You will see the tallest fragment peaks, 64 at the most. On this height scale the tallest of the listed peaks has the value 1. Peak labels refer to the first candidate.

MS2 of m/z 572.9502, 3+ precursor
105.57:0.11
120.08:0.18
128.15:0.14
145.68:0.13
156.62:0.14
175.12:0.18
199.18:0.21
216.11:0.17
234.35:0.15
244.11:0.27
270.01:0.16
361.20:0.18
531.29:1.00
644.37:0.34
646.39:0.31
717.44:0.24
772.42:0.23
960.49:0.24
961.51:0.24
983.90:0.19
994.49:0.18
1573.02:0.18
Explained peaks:
y1 +R	175.12
y5	531.29
y6 +I	644.37
y9 +GMQ	960.49
b2 +GW	244.11
a2	216.11
Proposed sequence: GWDEGVIGMQIGEVAR
Posterior probability: 0.90
Mods: none
Intensity explained: 43%
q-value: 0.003
Observed mass: 1715.829 Da
Order not fixed by the main ion series: G1-W2, D3-I7, G8-Q10, G12-A15

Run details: Origin (species): Arabidopsis thaliana. The protein sample was treated with trypsin for digestion. The instrument was Orbitrap Eclipse, and the fragmentation method was HCD.